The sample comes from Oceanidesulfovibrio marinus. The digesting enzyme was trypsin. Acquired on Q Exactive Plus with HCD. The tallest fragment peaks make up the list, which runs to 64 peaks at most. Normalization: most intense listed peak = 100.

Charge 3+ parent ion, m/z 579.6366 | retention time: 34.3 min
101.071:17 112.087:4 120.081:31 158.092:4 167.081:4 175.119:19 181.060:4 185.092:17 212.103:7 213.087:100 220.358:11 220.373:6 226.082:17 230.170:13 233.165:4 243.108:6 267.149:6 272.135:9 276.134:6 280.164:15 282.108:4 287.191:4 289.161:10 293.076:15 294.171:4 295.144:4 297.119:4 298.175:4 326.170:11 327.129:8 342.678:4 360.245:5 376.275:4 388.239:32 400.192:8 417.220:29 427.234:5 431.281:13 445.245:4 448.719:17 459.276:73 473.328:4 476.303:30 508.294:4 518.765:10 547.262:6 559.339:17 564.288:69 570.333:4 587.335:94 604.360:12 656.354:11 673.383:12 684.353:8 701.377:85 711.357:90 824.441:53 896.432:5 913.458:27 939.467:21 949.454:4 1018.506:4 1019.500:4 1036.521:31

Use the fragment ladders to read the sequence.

A neutral mass of 1735.888 Da follows from the precursor at m/z 579.6366 with charge 3+.

Series: y; read from: C-terminus; start: water plus a proton (19.018):
y1 175.119: +156.101 = R
y2 289.161: +114.042 = N
y3 417.220: +128.059 = Q
y4 564.288: +147.068 = F
y5 711.357: +147.069 = F
y6 824.441: +113.084 = L/I
y7 939.467: +115.026 = D
y8 1036.521: +97.054 = P
End of the y ladder to MH+: 700.37 = an open gap

b-ion series, N-terminus onward, starting at 1.007 (a proton):
b1 287.191: +286.184 = G with the terminal +229.16
b2 388.239: +101.048 = T
b3 459.276: +71.037 = A
b4 587.335: +128.059 = Q
b5 701.377: +114.042 = N
b7 913.458: +212.081 = a gap, perhaps D + P

The peptide that matches is [TMT6plex]-GTAQNPDIFFQNR, with a calculated mass of 1735.884 Da. Note that the steps do not separate L from I.

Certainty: 99%
Assigned peaks: 175.119 y1 | 289.161 y2 | 417.220 y3 | 564.288 y4 | 711.357 y5 | 824.441 y6 | 939.467 y7 | 1036.521 y8 | 518.765 y8(2+) | 287.191 b1 | 388.239 b2 | 459.276 b3 | 587.335 b4 | 701.377 b5 | 913.458 b7 | 158.092 y1-NH3 | 272.135 y2-NH3 | 400.192 y3-NH3 | 547.262 y4-NH3 | 1018.506 y8-H2O | 1019.500 y8-NH3 | 684.353 b5-NH3 | 896.432 b7-NH3 | 360.245 a2 | 431.281 a3 | 559.339 a4 | 673.383 a5 | 185.092 internal PD-CO | 212.103 internal NP | 213.087 internal PD | 243.108 internal QN | 267.149 internal FF-CO | 276.134 internal FQ | 295.144 internal FF | 326.170 internal PDI | 327.129 internal NPD | 101.071 imm Q | 112.087 imm R-NH3 | 120.081 imm F | 230.170 intact tag